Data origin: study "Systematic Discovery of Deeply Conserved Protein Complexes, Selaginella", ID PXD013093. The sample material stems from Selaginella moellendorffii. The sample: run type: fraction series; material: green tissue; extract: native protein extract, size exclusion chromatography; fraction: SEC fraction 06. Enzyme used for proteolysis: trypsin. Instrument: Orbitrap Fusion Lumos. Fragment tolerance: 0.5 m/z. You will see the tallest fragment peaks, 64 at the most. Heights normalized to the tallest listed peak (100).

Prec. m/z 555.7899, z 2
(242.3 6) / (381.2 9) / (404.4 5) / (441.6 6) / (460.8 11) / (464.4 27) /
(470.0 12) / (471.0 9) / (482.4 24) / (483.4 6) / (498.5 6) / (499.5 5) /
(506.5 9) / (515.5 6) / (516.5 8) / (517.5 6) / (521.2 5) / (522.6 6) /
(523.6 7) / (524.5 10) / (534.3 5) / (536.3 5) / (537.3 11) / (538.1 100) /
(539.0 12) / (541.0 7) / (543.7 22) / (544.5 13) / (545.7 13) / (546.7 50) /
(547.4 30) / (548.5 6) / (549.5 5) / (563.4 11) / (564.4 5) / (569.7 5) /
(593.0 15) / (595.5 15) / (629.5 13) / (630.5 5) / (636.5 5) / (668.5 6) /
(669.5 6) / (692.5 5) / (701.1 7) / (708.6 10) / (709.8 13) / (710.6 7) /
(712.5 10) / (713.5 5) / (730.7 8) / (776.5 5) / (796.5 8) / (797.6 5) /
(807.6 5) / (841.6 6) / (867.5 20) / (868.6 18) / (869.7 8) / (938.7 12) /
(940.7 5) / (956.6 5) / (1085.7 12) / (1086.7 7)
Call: ATTEILTSM[Oxidation]K (98%)
PTMs: oxidation on M9 | Cleavages seen: 5 of 9 | Precursor neutral mass: 1109.565 Da | Order taken from the database: A1-T2, T3-E4, S8-K10
Assigned peaks: y3 = 381.2, y4-H2O = 464.4, y8++ = 470.0, y4 = 482.4, y4 M+1 = 483.4, b5-H2O = 498.5, b5 = 516.5, parent-H2O++ = 546.7, y5 = 595.5, b6 = 629.5, b6 M+1 = 630.5, y6 = 708.6, b7-H2O = 712.5, b7-H2O M+1 = 713.5, y8 = 938.7